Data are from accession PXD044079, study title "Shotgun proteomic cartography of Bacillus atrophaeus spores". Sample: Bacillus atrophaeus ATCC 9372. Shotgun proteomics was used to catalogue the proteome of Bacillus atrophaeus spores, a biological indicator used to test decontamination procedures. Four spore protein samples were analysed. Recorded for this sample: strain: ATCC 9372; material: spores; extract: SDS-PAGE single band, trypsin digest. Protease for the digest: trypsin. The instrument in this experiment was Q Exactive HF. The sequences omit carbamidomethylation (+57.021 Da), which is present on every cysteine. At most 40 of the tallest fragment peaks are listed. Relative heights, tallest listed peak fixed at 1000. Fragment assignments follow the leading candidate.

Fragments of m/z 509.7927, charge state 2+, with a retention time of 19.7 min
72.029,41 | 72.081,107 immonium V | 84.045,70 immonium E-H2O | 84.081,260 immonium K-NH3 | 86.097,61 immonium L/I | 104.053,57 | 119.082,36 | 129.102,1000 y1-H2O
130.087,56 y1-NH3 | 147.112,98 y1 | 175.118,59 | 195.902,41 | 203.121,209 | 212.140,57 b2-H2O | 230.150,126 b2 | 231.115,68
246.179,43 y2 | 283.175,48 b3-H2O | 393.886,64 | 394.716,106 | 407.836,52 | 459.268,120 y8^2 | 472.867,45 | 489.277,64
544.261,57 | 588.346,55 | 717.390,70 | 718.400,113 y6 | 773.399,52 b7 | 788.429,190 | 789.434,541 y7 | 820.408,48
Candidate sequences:
#1 TKAETELVK | very high
Modified residues: none
Chemical formula: C44H79N11O16
Calculated monoisotopic mass: 1017.5706 Da
Explained intensity: 69%
Backbone bonds with an ion: 5 of 8
Protein's organism: Bacillus atrophaeus
Neutral mass: 1017.571 Da
Order not fixed by the main ion series: E4-L7
Likely also present: MVAEVGKER [z=2] - y1 175.12 | b2 231.12 | y4 489.28 | y5 588.35 | y6 717.39 | y7 788.43